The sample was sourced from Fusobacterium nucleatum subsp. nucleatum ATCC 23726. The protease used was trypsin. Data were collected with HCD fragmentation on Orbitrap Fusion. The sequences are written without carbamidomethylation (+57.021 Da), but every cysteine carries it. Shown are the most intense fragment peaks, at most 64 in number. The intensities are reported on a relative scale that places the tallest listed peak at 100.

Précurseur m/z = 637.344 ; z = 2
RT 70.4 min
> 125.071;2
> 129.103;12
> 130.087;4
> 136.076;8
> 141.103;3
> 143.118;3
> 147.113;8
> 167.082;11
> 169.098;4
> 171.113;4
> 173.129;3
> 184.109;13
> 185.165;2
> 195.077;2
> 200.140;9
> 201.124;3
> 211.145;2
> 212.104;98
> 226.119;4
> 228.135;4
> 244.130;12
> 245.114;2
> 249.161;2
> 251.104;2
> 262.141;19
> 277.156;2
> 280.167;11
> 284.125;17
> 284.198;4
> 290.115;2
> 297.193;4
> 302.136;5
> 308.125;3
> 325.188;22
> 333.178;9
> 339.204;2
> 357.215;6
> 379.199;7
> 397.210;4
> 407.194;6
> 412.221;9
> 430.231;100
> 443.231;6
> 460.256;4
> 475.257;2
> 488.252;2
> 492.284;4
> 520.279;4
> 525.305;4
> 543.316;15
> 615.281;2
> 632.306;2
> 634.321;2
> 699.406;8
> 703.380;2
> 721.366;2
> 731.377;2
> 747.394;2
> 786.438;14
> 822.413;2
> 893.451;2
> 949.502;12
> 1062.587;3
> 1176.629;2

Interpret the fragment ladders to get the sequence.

Precursor m/z = 637.344, charge = 2+, neutral mass = 1272.673 Da.

Reading from the C-terminal end, the y series starts at water plus a proton (19.018):
y1 147.113: +128.095 = K
y2 262.141: +115.028 = D
y3 333.178: +71.037 = A
y4 430.231: +97.053 = P
y5 543.316: +113.085 = L/I
y? 699.406: +156.090 = a gap, perhaps R, or G + V
y? 786.438: +87.032 = S
y? 949.502: +163.064 = Y
y? 1062.587: +113.085 = L/I
y? 1176.629: +114.042 = N
Remaining mass between the last y ion and MH+: 97.05 = P

In the b series, reading runs from the N-terminus and begins at a proton (1.007):
b2 212.104: +211.097 = a gap, perhaps N + P
b3 325.188: +113.084 = L/I
b4 488.252: +163.064 = Y
b6 632.306: +144.054 = a gap, perhaps G + S
b7 731.377: +99.071 = V

Given the precursor mass, the b ion at 632.306 and the y ion at 699.406 break bonds that are 57.02 apart: G

The peptide comes out as PNIYSGVLPADK, calculated mass 1272.671 Da. The steps do not tell L from I, so the letters chosen there are not shown by the ladders.

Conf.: 0.99
Peak identities: 129.103: y1-H2O, 130.087: y1-NH3, 136.076: Imm-Y, 141.103: int(PA-CO), 147.113: y1, 169.098: int(PA), 184.109: a2, 195.077: b2-NH3, 200.140: int(NI-CO), 211.145: int(LP), 212.104: b2, 228.135: int(NI), 244.130: y2-H2O, 245.114: y2-NH3, 249.161: int(IY-CO), 251.104: int(YS), 262.141: y2, 277.156: int(IY), 284.125: int(PAD), 290.115: int(YSG-H2O), 297.193: a3, 308.125: int(YSG), 325.188: b3, 333.178: y3, 357.215: int(SGVL), 397.210: int(LPAD), 407.194: int(YSGV), 412.221: y4-H2O, 430.231: y4, 460.256: a4, 475.257: y9^2, 488.252: b4, 525.305: y5-H2O, 543.316: y5, 615.281: b6-NH3, 632.306: b6, 699.406: y7, 703.380: a7, 731.377: b7, 786.438: y8, 949.502: y9, 1062.587: y10, 1176.629: y11